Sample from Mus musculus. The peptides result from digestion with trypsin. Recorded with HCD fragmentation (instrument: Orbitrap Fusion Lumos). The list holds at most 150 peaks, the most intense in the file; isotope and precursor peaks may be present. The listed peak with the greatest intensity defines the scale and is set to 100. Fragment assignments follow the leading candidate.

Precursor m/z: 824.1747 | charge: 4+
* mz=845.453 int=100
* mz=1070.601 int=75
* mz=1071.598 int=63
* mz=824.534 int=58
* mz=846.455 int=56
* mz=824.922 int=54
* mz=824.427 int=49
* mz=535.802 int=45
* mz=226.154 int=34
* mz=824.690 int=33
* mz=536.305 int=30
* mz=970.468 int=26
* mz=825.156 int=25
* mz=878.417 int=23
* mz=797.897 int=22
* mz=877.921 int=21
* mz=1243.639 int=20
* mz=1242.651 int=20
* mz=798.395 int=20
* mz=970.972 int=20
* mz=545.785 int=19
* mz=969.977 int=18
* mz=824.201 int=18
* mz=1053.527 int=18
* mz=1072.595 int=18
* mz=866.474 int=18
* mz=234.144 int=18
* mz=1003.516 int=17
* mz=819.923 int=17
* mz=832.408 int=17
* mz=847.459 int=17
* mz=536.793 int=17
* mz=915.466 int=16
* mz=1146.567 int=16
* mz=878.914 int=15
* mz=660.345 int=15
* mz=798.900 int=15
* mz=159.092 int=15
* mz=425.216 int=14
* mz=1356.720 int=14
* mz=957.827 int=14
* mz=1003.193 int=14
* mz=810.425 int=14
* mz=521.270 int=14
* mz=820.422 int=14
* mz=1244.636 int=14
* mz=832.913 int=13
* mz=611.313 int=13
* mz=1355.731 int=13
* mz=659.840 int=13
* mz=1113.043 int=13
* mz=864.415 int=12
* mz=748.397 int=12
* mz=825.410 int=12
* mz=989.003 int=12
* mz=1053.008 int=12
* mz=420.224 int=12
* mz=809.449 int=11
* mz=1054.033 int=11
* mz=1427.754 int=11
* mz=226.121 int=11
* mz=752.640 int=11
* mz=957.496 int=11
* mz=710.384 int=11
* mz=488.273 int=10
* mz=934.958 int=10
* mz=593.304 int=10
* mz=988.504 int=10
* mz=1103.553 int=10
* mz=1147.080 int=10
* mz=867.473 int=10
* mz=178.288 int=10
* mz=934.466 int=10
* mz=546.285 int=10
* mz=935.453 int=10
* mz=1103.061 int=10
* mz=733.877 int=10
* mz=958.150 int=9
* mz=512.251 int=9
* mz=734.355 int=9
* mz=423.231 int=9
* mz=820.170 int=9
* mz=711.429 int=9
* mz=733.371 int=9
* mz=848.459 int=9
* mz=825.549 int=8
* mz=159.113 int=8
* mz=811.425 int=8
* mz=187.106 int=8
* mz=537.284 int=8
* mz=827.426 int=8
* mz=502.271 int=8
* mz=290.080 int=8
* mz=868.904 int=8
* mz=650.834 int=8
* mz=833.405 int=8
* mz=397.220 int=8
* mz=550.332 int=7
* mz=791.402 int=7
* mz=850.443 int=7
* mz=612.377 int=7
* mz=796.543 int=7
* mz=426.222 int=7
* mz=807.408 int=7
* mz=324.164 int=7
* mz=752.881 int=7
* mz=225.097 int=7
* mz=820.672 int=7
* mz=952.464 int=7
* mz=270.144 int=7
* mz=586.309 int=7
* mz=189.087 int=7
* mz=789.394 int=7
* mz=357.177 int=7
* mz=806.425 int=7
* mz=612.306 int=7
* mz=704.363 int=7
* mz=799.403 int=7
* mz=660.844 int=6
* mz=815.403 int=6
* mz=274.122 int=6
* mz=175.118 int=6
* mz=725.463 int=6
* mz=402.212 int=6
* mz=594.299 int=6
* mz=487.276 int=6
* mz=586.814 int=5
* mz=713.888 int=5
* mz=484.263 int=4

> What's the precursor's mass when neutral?
The value is 3292.670 Da, the product of (m/z − 1.00728) and 4.

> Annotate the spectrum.
234.144: y_2 | 420.224: y_3 | 521.270: y_4 | 748.397: y_6 | 845.453: y_7 | 423.231: y_7 2+ | 487.276: y_8 2+ | 1070.601: y_9 | 535.802: y_9 2+ | 1242.651: y_11 | 1355.731: y_12 | 713.888: y_13 2+ | 850.443: y_15 2+ | 988.504: y_17 2+ | 1053.008: y_18 2+ | 189.087: b_2 | 425.216: b_4 | 512.251: b_5 | 611.313: b_6 | 710.384: b_7 | 809.449: b_8 | 866.474: b_9 | 1003.516: b_10 | 502.271: b_10 2+ | 545.785: b_11 2+ | 397.220: b_12 3+ | 659.840: b_13 2+ | 733.371: b_14 2+ | 797.897: b_15 2+ | 877.921: b_16 2+ | 934.466: b_17 2+ | 969.977: b_18 2+ | 402.212: y_3-H2O | 270.144: b_3-H2O | 593.304: b_6-H2O | 586.309: b_12-H2O 2+ | 650.834: b_13-H2O 2+ | 868.904: b_16-H2O 2+ | 819.923: prec-NH3 4+ | 159.113: int. SV-CO | 187.106: int. SV | 225.097: int. HS | 226.121: int. PQ | 226.154: int. PK | 274.122: int. C[Carbamidomethyl]L | 290.080: int. EC[Carbamidomethyl] | 324.164: int. SVH | 357.177: int. ALGD | 550.332: int. PKPQV | 159.092: imm(W) | 426.222: b_4 M+1 | 536.305: y_9 2+ M+1 | 546.285: b_11 2+ M+1 | 586.814: b_12-H2O 2+ M+1 | 660.345: b_13 2+ M+1 | 660.844: b_13 2+ M+2 | 733.877: b_14 2+ M+1 | 798.395: b_15 2+ M+1 | 798.900: b_15 2+ M+2 | 799.403: b_15 2+ M+3 | 820.170: prec-NH3 4+ M+1 | 820.422: prec-NH3 4+ M+2 | 820.672: prec-NH3 4+ M+3 | 846.455: y_7 M+1 | 847.459: y_7 M+2 | 848.459: y_7 M+3 | 867.473: b_9 M+1 | 878.417: b_16 2+ M+1 | 878.914: b_16 2+ M+2 | 989.003: y_17 2+ M+1 | 1071.598: y_9 M+1 | 1072.595: y_9 M+2

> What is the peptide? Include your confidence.
TSVHSVVVGHSVEFEC[Carbamidomethyl]LALGDPKPQVTWSK [99%]

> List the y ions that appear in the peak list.
y2, y3, y4, y6, y7, y8, y9, y11, y12, y13, y15, y17 and y18.

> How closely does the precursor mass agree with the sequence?
Taking 824.1710 as the calculated m/z, the error equals +4.4 ppm.

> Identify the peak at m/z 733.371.
The identity of the m/z 733.371 peak is b_14 2+: the first 14 residues (TSVHSVVVGHSVEF), charge 2+.

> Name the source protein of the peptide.
Basement membrane-specific heparan sulfate proteoglycan core protein (Hspg2, Q05793), residues 2816 to 2845.